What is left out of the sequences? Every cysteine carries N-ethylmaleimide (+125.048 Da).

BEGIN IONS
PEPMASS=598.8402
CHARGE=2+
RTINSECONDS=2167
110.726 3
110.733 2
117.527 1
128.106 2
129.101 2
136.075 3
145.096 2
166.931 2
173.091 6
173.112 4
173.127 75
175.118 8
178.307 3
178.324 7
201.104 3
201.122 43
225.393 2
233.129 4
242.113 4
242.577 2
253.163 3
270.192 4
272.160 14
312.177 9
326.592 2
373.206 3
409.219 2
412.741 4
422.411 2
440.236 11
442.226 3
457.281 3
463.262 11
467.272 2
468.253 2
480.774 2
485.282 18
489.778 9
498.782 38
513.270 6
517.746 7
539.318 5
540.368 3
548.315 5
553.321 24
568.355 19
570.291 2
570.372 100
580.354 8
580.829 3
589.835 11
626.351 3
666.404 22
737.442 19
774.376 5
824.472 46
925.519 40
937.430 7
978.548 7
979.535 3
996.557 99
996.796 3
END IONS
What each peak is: int AT-CO 145.096; int AT 173.091; a2 173.127; y1 175.118; b2 201.122; b3 272.160; y2 312.177; b4 373.206; y7^2 412.741; y3 440.236; b5-H2O 442.226; y8^2 463.262; y9-H2O^2 489.778; y9^2 498.782; b6-H2O 513.270; y10-H2O^2 539.318; y10^2 548.315; y4 553.321; precursor-H2O^2 589.835; b7-H2O 626.351; y5 666.404; y6 737.442; y7 824.472; y8 925.519; y9-H2O 978.548; y9-NH3 979.535; y9 996.557
Candidate: TVATSALLQHR
Match probability: 0.99
PTMs: none; Backbone bonds with an ion: 10 of 10; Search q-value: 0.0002; Residues the ladder does not order: none

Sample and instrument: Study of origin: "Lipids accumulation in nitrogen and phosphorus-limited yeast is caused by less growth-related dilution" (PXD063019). Species listed for the study: Yarrowia lipolytica and Rhodotorula toruloides. Experimental condition: strain: IFO0880; material: cells; method: label-free data-dependent acquisition, Orbitrap Fusion Lumos. Peptides were produced with trypsin as the protease. MS2 fragmentation method: HCD.